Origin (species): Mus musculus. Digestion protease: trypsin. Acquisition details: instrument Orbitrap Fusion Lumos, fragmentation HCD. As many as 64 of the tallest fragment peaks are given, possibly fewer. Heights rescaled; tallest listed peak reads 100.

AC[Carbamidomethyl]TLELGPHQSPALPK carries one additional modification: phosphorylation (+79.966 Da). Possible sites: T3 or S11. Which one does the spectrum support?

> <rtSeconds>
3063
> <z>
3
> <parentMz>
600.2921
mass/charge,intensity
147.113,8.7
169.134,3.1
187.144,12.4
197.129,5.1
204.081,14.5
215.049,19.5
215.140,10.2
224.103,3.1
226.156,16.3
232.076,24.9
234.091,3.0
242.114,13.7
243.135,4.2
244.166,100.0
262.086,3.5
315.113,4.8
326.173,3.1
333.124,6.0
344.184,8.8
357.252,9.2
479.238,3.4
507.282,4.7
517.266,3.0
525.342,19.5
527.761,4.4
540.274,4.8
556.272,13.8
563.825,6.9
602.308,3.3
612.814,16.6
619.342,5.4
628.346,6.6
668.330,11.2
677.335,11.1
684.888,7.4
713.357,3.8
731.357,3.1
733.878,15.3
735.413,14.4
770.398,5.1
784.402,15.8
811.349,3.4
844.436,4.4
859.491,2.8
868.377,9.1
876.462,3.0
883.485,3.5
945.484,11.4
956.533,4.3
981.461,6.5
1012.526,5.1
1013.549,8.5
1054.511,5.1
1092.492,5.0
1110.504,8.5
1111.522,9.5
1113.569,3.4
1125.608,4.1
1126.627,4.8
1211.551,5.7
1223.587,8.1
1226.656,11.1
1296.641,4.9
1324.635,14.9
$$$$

Looking at y10 2+ at 556.272, y11 2+ at 612.814 and y13 2+ at 733.878, the match is with S11, not with T3. S11 carries the modification: AC[Carbamidomethyl]TLELGPHQS[Phospho]PALPK.

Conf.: confident
Peak identities:
147.113 → y1
187.144 → int. TL-CO
197.129 → int. TL-H2O
204.081 → a2
215.140 → int. TL
226.156 → y2-H2O
232.076 → b2
234.091 → int. C[Carbamidomethyl]T-CO
243.135 → int. LE
244.166 → y2
262.086 → int. C[Carbamidomethyl]T
315.113 → b3-H2O
326.173 → int. TLE-H2O
333.124 → b3
344.184 → int. TLE
357.252 → y3
479.238 → y8 2+
507.282 → y10-H3PO4 2+
525.342 → y5
527.761 → y9 2+
556.272 → y10 2+
563.825 → y11-H3PO4 2+
612.814 → y11 2+
628.346 → y12-H3PO4 2+
668.330 → y12-H2O 2+
677.335 → y12 2+
684.888 → y13-H3PO4 2+
733.878 → y13 2+
735.413 → y14-H3PO4 2+
784.402 → y14 2+
859.491 → y8-H3PO4
956.533 → y9-H3PO4
1013.549 → y10-H3PO4
1054.511 → y9